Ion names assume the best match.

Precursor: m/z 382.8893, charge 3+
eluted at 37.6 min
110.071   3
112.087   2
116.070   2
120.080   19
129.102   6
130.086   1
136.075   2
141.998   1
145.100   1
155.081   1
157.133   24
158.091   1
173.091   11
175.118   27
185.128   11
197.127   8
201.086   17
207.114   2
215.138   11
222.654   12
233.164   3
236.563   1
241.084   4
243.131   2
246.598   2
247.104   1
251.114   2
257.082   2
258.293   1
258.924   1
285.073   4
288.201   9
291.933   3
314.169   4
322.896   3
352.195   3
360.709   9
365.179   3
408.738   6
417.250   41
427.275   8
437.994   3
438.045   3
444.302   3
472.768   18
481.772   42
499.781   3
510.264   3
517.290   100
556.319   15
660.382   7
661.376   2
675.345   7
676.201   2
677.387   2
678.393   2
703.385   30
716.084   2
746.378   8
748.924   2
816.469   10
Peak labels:
175.118 y1 +R
288.201 y2 +L
444.302 y3 +R
222.654 y3²⁺
360.709 y5²⁺ +FE
417.250 y6²⁺ +L
481.772 y7²⁺ +E
517.290 y8²⁺ +A
185.128 b2 +LA
314.169 b3 +E
158.091 y1-NH3
427.275 y3-NH3
703.385 y5-NH3
352.195 y5-NH3²⁺
816.469 y6-NH3
408.738 y6-NH3²⁺
472.768 y7-H2O²⁺
157.133 a2
173.091 internal AE-CO
201.086 internal AE
215.138 internal EL-CO
243.131 internal EL
112.087 immonium R-NH3
120.080 immonium F
ID: LAELFERLR
P(correct): 99%
Modifications: none
Share of listed intensity explained: 78%
Protein: Sorting nexin-32 (SNX32, Q86XE0)
Measured neutral mass: 1145.646 Da
Order not shown by the fragments: F5-E6

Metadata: The sample analysed here came from Homo sapiens. Digestion was done with trypsin. Fragmentation method: HCD.